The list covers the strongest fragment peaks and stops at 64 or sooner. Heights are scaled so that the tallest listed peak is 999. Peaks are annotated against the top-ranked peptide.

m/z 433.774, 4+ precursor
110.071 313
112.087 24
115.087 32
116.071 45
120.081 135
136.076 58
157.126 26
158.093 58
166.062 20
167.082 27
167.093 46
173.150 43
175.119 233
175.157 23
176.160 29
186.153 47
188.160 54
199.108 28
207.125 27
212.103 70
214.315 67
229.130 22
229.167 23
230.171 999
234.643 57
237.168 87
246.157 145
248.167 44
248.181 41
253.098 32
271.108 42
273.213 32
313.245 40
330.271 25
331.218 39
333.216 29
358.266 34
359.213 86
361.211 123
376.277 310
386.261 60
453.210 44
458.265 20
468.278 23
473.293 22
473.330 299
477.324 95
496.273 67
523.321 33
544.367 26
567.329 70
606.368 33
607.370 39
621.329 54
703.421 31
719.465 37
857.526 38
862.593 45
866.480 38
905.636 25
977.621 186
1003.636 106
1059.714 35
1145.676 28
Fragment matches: 376.277 [y1 +K[TMT6plex]]; 473.330 [y2 +P]; 237.168 [y2^2]; 544.367 [y3 +A]; 862.593 [b3 +K[TMT6plex]FK[TMT6plex]]; 977.621 [b4 +D]; 358.266 [y1-H2O]; 330.271 [a1]; 120.081 [immonium F]; 230.171 [intact tag]
Best hit: K[TMT6plex]FK[TMT6plex]DPNAPK[TMT6plex]
Posterior probability: 0.50
Runners-up: [TMT6plex]-KFK[TMT6plex]DPNAPK[TMT6plex] (0.30); other (0.20)
Localization is not certain.

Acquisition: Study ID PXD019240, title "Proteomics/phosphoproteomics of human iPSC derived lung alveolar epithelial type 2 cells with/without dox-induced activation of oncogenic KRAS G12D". The sample was taken from Homo sapiens. The sample: strain: iPSC line with NKX2-1 GFP and SFTPC tdTomato reporters; material: iPSC-derived alveolar epithelial type 2 cells; genotype: doxycycline-inducible KRAS G12D in AAVS1; extract: whole proteome; tmt mix: doxycycline vs vehicle. Proteolysis: trypsin. For these measurements the instrument was Q Exactive HF-X. The peak lists were processed by MaxQuant, which moves fragments of known charge to their 1+ m/z.